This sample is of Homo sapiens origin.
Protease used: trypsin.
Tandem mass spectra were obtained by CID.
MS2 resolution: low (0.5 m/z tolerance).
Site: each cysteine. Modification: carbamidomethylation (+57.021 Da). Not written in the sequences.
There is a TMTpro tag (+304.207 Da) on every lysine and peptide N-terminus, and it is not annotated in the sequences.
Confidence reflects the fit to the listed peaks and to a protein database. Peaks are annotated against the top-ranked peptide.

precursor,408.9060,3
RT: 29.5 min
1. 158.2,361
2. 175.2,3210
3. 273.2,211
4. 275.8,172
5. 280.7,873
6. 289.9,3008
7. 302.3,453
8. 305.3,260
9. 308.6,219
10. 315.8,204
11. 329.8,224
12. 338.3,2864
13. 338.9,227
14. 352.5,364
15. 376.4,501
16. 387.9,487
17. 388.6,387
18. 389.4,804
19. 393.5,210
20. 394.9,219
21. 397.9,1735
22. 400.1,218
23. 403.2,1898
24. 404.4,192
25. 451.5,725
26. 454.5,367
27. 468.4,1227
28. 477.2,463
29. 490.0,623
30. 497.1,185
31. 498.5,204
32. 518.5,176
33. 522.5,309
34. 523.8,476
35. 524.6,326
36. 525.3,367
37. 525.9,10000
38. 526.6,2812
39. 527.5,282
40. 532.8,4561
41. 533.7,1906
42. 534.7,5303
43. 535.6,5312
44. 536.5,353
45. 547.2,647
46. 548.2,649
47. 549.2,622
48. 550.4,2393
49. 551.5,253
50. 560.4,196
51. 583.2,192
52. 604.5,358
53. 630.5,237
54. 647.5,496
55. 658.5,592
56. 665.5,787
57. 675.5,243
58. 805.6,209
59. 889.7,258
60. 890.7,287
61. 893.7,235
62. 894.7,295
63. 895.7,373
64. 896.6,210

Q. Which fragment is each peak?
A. [(175.2, "y1 +R"), (289.9, "y2 +D"), (550.4, "y4 +FL"), (665.5, "y5 +D"), (560.4, "b2 +VR"), (280.7, "b2^2+"), (675.5, "b3 +D"), (338.3, "b3^2+"), (468.4, "b5^2+ +FL"), (525.9, "b6^2+ +D"), (376.4, "a1"), (551.5, "y4 M+1")]

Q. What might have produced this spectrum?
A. VRDFLDR, probability 99%

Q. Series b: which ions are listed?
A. b2, b3, b5 and b6.

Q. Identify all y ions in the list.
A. y1, y2, y4 and y5.

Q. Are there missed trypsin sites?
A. 1, C-terminal to R2.